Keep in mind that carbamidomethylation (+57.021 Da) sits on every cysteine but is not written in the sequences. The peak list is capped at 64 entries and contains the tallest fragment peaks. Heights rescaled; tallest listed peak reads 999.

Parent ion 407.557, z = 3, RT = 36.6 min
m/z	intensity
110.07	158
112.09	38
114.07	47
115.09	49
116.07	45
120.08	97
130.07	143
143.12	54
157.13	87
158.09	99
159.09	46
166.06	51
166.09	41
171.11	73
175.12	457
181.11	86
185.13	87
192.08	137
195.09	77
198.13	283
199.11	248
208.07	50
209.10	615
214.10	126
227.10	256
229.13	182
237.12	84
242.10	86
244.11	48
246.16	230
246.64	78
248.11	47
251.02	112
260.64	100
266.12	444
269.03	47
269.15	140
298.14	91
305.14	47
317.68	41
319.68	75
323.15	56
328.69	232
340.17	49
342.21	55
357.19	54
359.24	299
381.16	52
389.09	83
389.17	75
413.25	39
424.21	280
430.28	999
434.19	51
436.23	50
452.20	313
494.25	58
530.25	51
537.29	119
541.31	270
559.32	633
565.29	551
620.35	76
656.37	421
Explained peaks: 175.12 [y1], 246.16 [y2], 359.24 [y3], 430.28 [y4], 559.32 [y5], 656.37 [y6], 328.69 [y6(2+)], 209.10 [b2], 266.12 [b3], 452.20 [b4], 565.29 [b5], 158.09 [y1-NH3], 229.13 [y2-NH3], 342.21 [y3-NH3], 413.25 [y4-NH3], 541.31 [y5-H2O], 319.68 [y6-H2O(2+)], 248.11 [b3-H2O], 434.19 [b4-H2O], 181.11 [a2], 424.21 [a4], 537.29 [a5], 157.13 [internal AL-CO], 185.13 [internal AL], 195.09 [internal HG], 199.11 [internal PE-CO], 227.10 [internal PE], 244.11 [internal GW], 298.14 [internal PEA], 357.19 [internal GWL], 381.16 [internal HGW], 494.25 [internal HGWL], 110.07 [immonium H], 112.09 [immonium R-NH3], 159.09 [immonium W]
Peptide matches: {"AHGWLPEALAR": "99%"}
Modified residues: none
Formula: C56H85N17O14
Calculated mass: 1219.6462 Da
Matched intensity: 77%
Order not fixed by the main ion series: A1-H2

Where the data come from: Digestion: trypsin. Spectra were recorded on Q Exactive using HCD fragmentation.